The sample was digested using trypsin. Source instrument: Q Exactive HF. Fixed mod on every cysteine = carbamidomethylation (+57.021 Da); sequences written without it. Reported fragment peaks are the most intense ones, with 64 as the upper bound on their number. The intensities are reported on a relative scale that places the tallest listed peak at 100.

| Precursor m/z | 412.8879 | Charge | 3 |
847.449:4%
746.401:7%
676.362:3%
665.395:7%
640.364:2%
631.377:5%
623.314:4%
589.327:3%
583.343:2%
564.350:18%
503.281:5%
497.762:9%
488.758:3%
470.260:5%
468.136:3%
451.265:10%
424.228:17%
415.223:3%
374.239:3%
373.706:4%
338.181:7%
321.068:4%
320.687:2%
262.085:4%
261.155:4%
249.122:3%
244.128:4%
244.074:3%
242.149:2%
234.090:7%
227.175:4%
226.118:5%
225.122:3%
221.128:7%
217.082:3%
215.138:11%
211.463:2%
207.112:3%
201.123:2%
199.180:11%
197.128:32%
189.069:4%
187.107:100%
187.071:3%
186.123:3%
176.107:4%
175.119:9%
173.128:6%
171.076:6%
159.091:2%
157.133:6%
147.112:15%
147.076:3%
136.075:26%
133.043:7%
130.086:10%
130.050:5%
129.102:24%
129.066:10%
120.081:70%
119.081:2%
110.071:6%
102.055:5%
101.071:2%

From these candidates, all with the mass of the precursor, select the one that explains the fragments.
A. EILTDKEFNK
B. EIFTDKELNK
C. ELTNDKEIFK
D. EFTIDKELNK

Option: B; peptide: EIFTDKELNK. Tally of matched b and y ions: 5 for A, 10 for B, 2 for C and 8 for D.

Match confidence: confident
Assigned peaks: y1 at 147.112, y2 at 261.155, y3 at 374.239, y4 at 503.281, y5 at 631.377, y6 at 746.401, y6++ at 373.706, y7 at 847.449, y7++ at 424.228, y8++ at 497.762, y1-H2O at 129.102, y1-NH3 at 130.086, y2-NH3 at 244.128, y7-H2O++ at 415.223, b2-H2O at 225.122, a1 at 102.055, a2 at 215.138, F immonium at 120.081